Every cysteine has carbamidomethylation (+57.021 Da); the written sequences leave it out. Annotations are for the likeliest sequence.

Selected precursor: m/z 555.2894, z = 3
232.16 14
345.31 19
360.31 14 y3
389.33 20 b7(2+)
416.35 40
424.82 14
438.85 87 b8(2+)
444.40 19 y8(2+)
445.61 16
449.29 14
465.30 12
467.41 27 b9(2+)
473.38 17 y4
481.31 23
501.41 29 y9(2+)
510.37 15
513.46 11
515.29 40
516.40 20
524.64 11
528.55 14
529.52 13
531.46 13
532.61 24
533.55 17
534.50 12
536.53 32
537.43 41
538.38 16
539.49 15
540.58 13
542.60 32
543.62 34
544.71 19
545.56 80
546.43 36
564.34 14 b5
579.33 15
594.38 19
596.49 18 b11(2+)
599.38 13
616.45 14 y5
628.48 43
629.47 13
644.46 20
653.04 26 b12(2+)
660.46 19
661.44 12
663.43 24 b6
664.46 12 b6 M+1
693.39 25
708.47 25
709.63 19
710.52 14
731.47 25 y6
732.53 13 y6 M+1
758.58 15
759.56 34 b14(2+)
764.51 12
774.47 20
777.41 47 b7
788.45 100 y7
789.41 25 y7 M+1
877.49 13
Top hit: HPSEIVNVGDE[Methyl]INVK
ID confidence: probable
Precursor mass error: -6.8 ppm
Cleavages seen: 9 of 14
Neutral mass: 1662.846 Da
Stretches of unproven order: H1-I5, N13-V14

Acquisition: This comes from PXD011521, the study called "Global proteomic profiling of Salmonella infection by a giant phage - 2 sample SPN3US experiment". The peptides come from proteins digested with trypsin. Instrument for these spectra: LTQ Orbitrap Velos. Fragment masses are of low resolution, good to about 0.5 m/z.